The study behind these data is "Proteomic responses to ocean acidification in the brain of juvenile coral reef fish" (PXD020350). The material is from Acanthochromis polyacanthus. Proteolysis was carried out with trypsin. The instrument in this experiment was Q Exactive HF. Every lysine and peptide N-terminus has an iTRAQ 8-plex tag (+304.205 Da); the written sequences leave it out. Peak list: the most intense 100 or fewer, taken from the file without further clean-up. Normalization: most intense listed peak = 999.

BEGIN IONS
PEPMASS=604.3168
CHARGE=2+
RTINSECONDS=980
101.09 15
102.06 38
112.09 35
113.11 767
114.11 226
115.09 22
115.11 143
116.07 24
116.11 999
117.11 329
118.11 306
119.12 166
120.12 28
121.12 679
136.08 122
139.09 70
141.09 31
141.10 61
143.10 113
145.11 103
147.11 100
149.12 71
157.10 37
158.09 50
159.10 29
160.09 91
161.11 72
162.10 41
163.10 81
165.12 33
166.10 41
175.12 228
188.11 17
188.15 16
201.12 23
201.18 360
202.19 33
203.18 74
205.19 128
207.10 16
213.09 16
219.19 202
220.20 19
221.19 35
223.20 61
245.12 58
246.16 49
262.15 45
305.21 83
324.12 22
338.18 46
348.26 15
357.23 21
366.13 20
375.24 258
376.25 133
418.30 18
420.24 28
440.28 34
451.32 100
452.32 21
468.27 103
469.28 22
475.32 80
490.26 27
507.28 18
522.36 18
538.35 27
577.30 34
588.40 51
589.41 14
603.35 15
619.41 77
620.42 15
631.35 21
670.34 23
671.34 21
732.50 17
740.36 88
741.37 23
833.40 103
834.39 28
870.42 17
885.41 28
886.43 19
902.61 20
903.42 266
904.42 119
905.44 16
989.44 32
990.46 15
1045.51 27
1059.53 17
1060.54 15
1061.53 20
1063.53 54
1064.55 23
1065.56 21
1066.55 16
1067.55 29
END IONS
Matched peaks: 116.11 (reporter ion), 113.11 (reporter ion), 121.12 (reporter ion), 117.11 (reporter ion), 118.11 (reporter ion), 375.24 (y3), 175.12 (y1), 114.11 (reporter ion), 119.12 (reporter ion), 115.11 (reporter ion), 136.08 (immonium Y), 833.40 (b4), 468.27 (b1), 740.36 (y6), 305.21 (intact tag), 245.12 (y2-17), 158.09 (y1-17), 262.15 (y2), 112.09 (immonium R-17), 577.30 (y5), 440.28 (a1), 834.39 (b4 iso1), 120.12 (reporter ion), 490.26 (y4), 631.35 (b2), 357.23 (y3-18), 366.13 (int YSD)
Match: YYSDISR [99%]
Mods: only the fixed ones
Elemental formula: C47[13C]7H82N13[15N]O17
Precursor mass error: +0.2 ppm
Intensity explained: 58%
Precursor neutral mass: 1206.619 Da
Residues whose order the peaks leave open: none